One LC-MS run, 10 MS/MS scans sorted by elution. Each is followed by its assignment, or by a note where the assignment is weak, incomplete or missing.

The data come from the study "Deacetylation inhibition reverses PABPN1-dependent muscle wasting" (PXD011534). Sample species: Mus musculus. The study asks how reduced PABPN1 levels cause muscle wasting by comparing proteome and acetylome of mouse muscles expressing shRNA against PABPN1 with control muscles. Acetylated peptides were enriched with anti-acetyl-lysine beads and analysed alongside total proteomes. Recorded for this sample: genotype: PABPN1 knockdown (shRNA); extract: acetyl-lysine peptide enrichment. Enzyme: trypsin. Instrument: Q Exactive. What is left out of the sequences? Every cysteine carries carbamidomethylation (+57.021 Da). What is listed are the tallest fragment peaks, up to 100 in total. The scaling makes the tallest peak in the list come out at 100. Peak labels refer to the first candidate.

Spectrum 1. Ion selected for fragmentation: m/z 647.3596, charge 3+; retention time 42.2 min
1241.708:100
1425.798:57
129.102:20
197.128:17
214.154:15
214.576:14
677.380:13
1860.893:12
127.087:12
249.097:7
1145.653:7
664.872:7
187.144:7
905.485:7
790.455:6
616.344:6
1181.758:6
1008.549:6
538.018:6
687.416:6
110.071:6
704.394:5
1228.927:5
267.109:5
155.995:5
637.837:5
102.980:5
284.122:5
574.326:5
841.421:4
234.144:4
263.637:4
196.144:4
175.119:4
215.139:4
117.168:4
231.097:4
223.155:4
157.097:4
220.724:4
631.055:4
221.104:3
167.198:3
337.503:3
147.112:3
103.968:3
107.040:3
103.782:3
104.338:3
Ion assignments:
| m/z | ion |
|---|---|
| 129.102 | y1-H2O |
| 147.112 | y1 |
| 157.097 | int. GV |
| 187.144 | a2 |
| 197.128 | b2-H2O |
| 215.139 | b2 |
| 231.097 | int. TE |
| 234.144 | y2 |
| 664.872 | y13++ |
| 677.380 | y7 |
| 704.394 | y14-H2O++ |
| 1241.708 | y12 |
| 1425.798 | y14 |
Peptide call: ITEK[+42.0106]PSPPEKLGVTSVSK at M+1 (probable)

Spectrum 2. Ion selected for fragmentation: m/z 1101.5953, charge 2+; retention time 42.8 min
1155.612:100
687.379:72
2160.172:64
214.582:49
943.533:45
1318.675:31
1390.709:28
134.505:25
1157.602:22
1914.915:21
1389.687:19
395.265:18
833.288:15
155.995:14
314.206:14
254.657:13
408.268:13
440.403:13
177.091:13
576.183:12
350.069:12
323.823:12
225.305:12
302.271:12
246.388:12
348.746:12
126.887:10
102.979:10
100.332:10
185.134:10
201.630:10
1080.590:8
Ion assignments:
| m/z | ion |
|---|---|
| 314.206 | b3 |
| 395.265 | b4-H2O |
| 687.379 | y7 |
| 943.533 | y9 |
| 1155.612 | y11 |
| 1318.675 | y12 |
Peptide call: IVTVK[+42.0106]TQAYPDQKPGTSGLR at M+1 (probable)

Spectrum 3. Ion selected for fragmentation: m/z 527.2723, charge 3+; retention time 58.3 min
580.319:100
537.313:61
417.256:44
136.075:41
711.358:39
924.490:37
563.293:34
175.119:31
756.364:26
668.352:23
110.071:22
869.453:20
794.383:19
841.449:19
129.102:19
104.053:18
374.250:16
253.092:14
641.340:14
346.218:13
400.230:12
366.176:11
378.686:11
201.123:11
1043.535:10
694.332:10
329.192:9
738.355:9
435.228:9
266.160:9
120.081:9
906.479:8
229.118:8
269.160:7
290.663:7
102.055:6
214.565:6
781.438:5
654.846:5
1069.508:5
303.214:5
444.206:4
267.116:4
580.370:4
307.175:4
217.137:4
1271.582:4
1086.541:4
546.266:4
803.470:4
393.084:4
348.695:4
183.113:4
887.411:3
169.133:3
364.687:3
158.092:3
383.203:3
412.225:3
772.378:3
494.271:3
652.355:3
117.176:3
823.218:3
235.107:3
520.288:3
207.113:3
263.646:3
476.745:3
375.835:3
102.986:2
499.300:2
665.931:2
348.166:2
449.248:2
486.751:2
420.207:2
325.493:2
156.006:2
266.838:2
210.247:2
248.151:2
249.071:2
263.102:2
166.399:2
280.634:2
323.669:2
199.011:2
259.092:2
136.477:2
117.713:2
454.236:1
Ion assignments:
| m/z | ion |
|---|---|
| 104.053 | M immonium |
| 110.071 | H immonium |
| 120.081 | F immonium |
| 136.075 | Y immonium |
| 158.092 | y1-NH3 |
| 175.119 | y1 |
| 201.123 | a2 |
| 207.113 | int. YA-CO |
| 229.118 | b2 |
| 235.107 | int. YA |
| 253.092 | int. DH |
| 263.102 | int. FD |
| 266.160 | int. HK |
| 290.663 | y4++ |
| 329.192 | y2-NH3 |
| 346.218 | y2 |
| 348.166 | b3-H2O |
| 366.176 | b3 |
| 378.686 | b6++ |
| 400.230 | y3-NH3 |
| 417.256 | y3 |
| 435.228 | b7++ |
| 494.271 | b4 |
| 563.293 | y4-NH3 |
| 580.319 | y4 |
| 641.340 | b5 |
| 694.332 | y5-NH3 |
| 711.358 | y5 |
| 738.355 | b6-H2O |
| 756.364 | b6 |
| 841.449 | a7 |
| 869.453 | b7 |
| 1069.508 | y8-NH3 |
| 1086.541 | y8 |
Peptide call: LDHKFDLMYAK[+43.0058]R (probable)
Error: -1.7 ppm

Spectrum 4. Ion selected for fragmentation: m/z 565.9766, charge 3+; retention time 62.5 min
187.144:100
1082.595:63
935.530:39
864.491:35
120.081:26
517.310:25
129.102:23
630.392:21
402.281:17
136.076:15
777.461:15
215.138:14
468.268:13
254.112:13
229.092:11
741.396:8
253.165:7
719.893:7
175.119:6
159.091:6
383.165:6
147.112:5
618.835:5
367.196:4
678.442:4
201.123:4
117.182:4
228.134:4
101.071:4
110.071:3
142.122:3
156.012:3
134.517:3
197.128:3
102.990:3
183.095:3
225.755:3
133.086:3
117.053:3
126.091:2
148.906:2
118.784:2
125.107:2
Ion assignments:
| m/z | ion |
|---|---|
| 120.081 | F immonium |
| 126.091 | K(ac)-NH3 immonium |
| 175.119 | y1 |
| 187.144 | a2 |
| 197.128 | b2-H2O |
| 215.138 | b2 |
| 228.134 | int. LN |
| 229.092 | int. NN |
| 402.281 | y3 |
| 468.268 | y8++ |
| 517.310 | y4 |
| 630.392 | y5 |
| 777.461 | y6 |
| 864.491 | y7 |
| 935.530 | y8 |
| 1082.595 | y9 |
Peptide call: TLNNK[+42.0106]FASFIDKVR at M+1 (uncertain); else TLN[+0.9840]NK[+42.0106]FASFIDKVR (outside chance); else TLNN[+0.9840]K[+42.0106]FASFIDKVR (outside chance)
Either deamidation, or the instrument picked a heavier isotope.

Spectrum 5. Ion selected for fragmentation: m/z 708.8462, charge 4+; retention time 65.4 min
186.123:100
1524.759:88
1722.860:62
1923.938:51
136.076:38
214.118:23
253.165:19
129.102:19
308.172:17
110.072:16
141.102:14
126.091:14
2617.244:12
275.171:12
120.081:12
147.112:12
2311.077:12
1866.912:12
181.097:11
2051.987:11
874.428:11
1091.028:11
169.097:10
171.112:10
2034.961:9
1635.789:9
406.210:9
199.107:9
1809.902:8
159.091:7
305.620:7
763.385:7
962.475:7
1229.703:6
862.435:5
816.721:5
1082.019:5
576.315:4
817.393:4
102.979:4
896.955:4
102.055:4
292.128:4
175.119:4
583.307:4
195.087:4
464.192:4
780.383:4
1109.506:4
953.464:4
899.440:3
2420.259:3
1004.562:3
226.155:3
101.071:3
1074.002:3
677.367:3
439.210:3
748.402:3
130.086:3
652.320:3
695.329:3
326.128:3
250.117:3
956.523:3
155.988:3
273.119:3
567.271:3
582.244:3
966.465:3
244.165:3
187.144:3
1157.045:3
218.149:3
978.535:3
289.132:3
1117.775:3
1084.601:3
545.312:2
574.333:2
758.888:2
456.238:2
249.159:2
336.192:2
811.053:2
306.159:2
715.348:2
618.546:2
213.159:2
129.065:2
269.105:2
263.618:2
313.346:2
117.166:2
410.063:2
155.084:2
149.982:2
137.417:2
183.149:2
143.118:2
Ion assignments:
| m/z | ion |
|---|---|
| 101.071 | Q immonium |
| 110.072 | H immonium |
| 120.081 | F immonium |
| 126.091 | K(ac)-NH3 immonium |
| 129.065 | int. GA |
| 129.102 | y1-H2O |
| 130.086 | y1-NH3 |
| 143.118 | K(ac) immonium |
| 147.112 | y1 |
| 171.112 | int. LG |
| 181.097 | int. PT-H2O |
| 186.123 | a2 |
| 195.087 | int. GH |
| 199.107 | int. PT |
| 213.159 | int. VL |
| 214.118 | b2 |
| 218.149 | y2 |
| 269.105 | int. HM |
| 275.171 | y3 |
| 308.172 | int. LGH |
| 326.128 | int. GHM |
| 406.210 | y4 |
| 439.210 | int. LGHM |
| 576.315 | y5 |
| 583.307 | y10++ |
| 652.320 | b6 |
| 677.367 | y6 |
| 695.329 | b19+++ |
| 748.402 | y7 |
| 780.383 | b7 |
| 816.721 | y22+++ |
| 953.464 | y18-H2O++ |
| 962.475 | y18++ |
| 1082.019 | y20-NH3++ |
| 1109.506 | b11 |
| 1524.759 | y13 |
| 1722.860 | y15 |
| 1809.902 | y16 |
| 1866.912 | y17 |
| 1923.938 | y18 |
| 2034.961 | y19-NH3 |
| 2051.987 | y19 |
| 2311.077 | y21 |
Peptide call: NVLGHMQQGGSPTPFDRNFATK[+42.0106]MGAK at M+1 (secure)

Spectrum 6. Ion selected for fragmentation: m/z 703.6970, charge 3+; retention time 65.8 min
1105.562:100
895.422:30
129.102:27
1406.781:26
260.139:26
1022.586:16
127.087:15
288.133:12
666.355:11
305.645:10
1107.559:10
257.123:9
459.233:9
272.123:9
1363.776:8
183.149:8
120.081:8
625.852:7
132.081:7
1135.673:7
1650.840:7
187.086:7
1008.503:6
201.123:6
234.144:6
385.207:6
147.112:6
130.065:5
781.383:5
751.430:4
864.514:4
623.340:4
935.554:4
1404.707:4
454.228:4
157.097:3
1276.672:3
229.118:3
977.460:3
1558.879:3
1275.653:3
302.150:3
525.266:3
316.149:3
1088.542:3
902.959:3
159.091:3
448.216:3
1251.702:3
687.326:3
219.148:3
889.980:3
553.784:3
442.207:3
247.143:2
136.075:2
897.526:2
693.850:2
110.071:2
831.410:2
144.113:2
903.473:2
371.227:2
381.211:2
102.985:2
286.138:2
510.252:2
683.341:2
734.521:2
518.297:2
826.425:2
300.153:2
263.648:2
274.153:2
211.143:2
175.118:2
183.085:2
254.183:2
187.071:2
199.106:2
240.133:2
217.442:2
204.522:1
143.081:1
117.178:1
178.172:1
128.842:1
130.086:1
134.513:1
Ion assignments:
| m/z | ion |
|---|---|
| 120.081 | F immonium |
| 129.102 | y1-H2O |
| 130.086 | y1-NH3 |
| 147.112 | y1 |
| 159.091 | W immonium |
| 183.149 | int. LP-CO |
| 187.071 | int. EG |
| 201.123 | int. VE-CO |
| 211.143 | int. LP |
| 219.148 | int. FV-CO |
| 229.118 | int. VE |
| 247.143 | int. FV |
| 260.139 | a2 |
| 286.138 | int. VEG |
| 288.133 | b2 |
| 300.153 | int. EGL |
| 448.216 | y7++ |
| 666.355 | y5 |
| 693.850 | y12-H2O++ |
| 781.383 | y6 |
| 895.422 | y7 |
| 1008.503 | y8 |
| 1088.542 | y9-NH3 |
| 1105.562 | y9 |
| 1275.653 | y11 |
| 1404.707 | y12 |
| 1650.840 | y14 |
Peptide call: TWK[+42.0106]FVEGLPINDFSREK at M+1 (secure)

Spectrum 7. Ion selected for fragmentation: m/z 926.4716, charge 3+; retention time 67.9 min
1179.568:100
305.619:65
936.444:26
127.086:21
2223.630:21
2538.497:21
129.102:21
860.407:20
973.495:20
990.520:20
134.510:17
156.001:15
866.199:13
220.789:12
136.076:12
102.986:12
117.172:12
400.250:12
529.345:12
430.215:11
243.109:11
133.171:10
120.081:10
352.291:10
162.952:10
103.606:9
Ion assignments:
| m/z | ion |
|---|---|
| 129.102 | y1-H2O |
| 860.407 | b7 |
| 936.444 | y8 |
| 973.495 | b8 |
| 1179.568 | y11 |
Peptide call: KACNCLLLK[+42.0106]VNQIGSVTESIQACK at M+1 (outside chance); else KACNCLLLK[+42.0106]VN[+0.9840]QIGSVTESIQACK (outside chance)
Either deamidation, or the instrument picked a heavier isotope.

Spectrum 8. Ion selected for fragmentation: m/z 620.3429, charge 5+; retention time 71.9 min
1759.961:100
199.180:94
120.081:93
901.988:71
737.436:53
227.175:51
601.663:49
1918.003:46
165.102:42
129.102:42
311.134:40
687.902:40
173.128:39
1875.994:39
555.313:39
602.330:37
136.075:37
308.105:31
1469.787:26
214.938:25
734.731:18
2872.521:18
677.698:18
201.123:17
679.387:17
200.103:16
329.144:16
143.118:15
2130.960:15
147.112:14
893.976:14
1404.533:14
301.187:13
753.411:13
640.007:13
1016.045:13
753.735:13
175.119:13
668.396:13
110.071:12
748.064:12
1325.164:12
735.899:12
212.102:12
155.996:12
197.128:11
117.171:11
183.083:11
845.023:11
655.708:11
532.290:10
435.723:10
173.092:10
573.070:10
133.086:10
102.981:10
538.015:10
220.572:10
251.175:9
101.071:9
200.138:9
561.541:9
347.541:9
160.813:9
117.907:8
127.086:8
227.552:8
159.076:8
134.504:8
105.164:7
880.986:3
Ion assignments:
| m/z | ion |
|---|---|
| 101.071 | Q immonium |
| 110.071 | H immonium |
| 136.075 | Y immonium |
| 165.102 | y2-NH3++ |
| 175.119 | y1 |
| 199.180 | a2 |
| 227.175 | b2 |
| 311.134 | int. EAQ-H2O |
| 329.144 | int. EAQ |
| 555.313 | b5 |
| 601.663 | y15+++ |
| 640.007 | y16+++ |
| 668.396 | b6 |
| 677.698 | y17+++ |
| 679.387 | y5 |
| 753.411 | y20+++ |
| 901.988 | y15++ |
| 1016.045 | y17++ |
| 1469.787 | y12 |
| 1918.003 | y16 |
Peptide call: LLEAQIATGGIIDPVHSHRVPVDVAYK[+43.0058]R (outside chance)

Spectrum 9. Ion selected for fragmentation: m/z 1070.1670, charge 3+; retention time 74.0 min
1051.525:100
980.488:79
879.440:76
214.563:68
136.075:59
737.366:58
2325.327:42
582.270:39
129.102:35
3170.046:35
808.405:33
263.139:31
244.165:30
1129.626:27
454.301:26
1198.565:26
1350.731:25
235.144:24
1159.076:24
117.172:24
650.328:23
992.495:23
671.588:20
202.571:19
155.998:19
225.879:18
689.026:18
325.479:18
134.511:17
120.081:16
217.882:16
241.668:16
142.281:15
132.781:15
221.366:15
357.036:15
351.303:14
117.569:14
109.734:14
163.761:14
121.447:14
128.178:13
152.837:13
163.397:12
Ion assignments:
| m/z | ion |
|---|---|
| 120.081 | F immonium |
| 129.102 | y1-H2O |
| 136.075 | Y immonium |
| 650.328 | y6 |
| 737.366 | y7 |
| 808.405 | y8 |
| 879.440 | y9 |
| 980.488 | y10 |
| 1051.525 | y11 |
| 1198.565 | y12 |
Peptide call: DIKEK[+42.0106]LCYVALDFENEM[+15.9949]ATAASSSSLEK at M+1 (outside chance); else DIK[+42.0106]EKLCYVALDFEN[+0.9840]EM[+15.9949]ATAASSSSLEK (outside chance); else DIK[+42.0106]EKLCYVALDFENEM[+15.9949]ATAASSSSLEK at M+1 (outside chance)

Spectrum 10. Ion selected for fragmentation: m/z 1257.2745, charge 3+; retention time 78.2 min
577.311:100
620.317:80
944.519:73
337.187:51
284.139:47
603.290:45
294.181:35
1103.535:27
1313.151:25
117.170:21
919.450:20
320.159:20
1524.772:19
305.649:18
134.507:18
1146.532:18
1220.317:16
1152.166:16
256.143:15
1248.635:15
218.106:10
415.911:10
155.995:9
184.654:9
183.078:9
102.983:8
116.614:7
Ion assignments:
| m/z | ion |
|---|---|
| 294.181 | y2 |
| 577.311 | y4 |
| 919.450 | y7 |
| 1103.535 | y9 |
Peptide call: K[+42.0106]IGYNPATVPFVPISGWHGDN[+0.9840]MLEPSPNMPWFK (outside chance); else K[+42.0106]IGYN[+0.9840]PATVPFVPISGWHGDNMLEPSPNMPWFK (outside chance); else K[+42.0106]IGYNPATVPFVPISGWHGDNMLEPSPNMPWFK at M+1 (outside chance)
Either deamidation, or the instrument picked a heavier isotope.